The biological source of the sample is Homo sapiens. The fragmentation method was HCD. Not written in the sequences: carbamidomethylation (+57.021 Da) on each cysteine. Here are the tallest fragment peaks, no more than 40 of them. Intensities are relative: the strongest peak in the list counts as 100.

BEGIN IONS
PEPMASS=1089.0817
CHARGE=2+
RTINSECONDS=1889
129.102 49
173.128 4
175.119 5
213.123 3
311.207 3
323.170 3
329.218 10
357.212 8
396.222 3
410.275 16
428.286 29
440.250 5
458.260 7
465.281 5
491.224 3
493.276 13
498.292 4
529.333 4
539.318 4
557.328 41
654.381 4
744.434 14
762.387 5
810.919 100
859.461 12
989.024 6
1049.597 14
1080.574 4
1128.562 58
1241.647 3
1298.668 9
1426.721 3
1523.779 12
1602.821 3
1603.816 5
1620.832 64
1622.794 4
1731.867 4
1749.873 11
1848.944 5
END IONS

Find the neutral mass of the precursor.
The calculation (m/z − 1.00728) × 2 returns 2176.149 Da.

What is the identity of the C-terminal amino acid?
Arginine, symbol R.

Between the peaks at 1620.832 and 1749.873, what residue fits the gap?
The spacing of 129.041 matches glutamate (E), whose residue mass is 129.043.

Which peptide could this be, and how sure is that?
SLKVEPPQGIPGDDTALNGIR [99%]

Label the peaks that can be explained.
173.128,a2
175.119,y1
311.207,b3-18
323.170,PPQ internal
329.218,b3
357.212,KVE internal
396.222,PQGI internal
410.275,b4-18
428.286,b4
493.276,PPQGI internal
529.333,a5
539.318,b5-18
557.328,b5
654.381,b6
744.434,y7
762.387,y15^2
810.919,y16^2
859.461,y8
989.024,y19^2
1049.597,b10
1080.574,precursor-17^2
1128.562,y11
1241.647,y12
1298.668,y13
1426.721,y14
1523.779,y15
1602.821,y16-18
1603.816,y16-17
1620.832,y16
1731.867,y17-18
1749.873,y17
1848.944,y18

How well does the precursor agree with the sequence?
The m/z calculates to 1089.0817, so the error is 0.0 ppm.